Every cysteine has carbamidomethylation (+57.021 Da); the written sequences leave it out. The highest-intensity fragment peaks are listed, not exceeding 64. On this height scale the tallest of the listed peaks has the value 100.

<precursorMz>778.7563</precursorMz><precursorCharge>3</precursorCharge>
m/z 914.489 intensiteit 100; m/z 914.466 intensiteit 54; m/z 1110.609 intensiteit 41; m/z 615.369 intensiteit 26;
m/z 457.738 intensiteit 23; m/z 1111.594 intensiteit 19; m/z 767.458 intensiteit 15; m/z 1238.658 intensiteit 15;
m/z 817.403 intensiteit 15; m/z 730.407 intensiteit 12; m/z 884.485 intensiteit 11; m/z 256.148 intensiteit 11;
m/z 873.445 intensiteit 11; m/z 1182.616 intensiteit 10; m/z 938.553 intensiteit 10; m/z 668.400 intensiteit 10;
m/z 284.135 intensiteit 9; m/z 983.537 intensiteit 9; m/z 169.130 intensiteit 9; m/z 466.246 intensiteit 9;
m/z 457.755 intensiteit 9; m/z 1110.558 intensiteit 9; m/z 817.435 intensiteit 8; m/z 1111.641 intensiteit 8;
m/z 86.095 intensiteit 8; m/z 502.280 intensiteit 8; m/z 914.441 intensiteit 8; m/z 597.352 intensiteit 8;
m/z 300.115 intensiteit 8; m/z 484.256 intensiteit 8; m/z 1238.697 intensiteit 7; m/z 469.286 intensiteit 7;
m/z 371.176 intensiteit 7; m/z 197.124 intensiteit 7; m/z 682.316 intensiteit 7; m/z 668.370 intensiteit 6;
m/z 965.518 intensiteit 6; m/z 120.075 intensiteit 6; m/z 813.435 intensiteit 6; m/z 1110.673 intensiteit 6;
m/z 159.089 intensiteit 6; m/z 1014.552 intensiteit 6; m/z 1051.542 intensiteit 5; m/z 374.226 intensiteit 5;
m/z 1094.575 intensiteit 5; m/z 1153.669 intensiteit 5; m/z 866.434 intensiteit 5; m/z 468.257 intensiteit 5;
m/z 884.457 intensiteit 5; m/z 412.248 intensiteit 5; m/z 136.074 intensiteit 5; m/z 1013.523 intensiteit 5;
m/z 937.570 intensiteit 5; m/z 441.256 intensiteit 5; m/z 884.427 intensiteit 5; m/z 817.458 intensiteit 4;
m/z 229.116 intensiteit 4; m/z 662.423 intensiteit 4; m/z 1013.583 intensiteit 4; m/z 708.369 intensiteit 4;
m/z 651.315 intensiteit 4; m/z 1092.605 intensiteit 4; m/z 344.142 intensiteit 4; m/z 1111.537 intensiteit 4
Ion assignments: y(4) (502.280); y(5) (615.369); y(7) (817.403); y(8) (914.466); y(8)²⁺ (457.738); y(9) (1013.523); y(10) (1110.609); y(12) (1238.658); b(7) (813.435); b(8) (884.457); b(9) (983.537); y(10)-H2O (1092.605); b(6)-H2O (682.316); b(8)-H2O (866.434); b(9)-H2O (965.518); int PWS (371.176); int PWSL (484.256); immonium L/I (86.095); immonium W (159.089)
Proposed sequence: TDPWSLLAVLGAPVPSDLQAQR (prob. 0.90)
PTMs: none; Elemental formula: C105H168N28O32; Neutral mass: 2333.247 Da

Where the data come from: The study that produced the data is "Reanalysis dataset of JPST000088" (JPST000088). Biological source: Homo sapiens. Proteolytic enzyme: trypsin. The data come from TripleTOF 5600.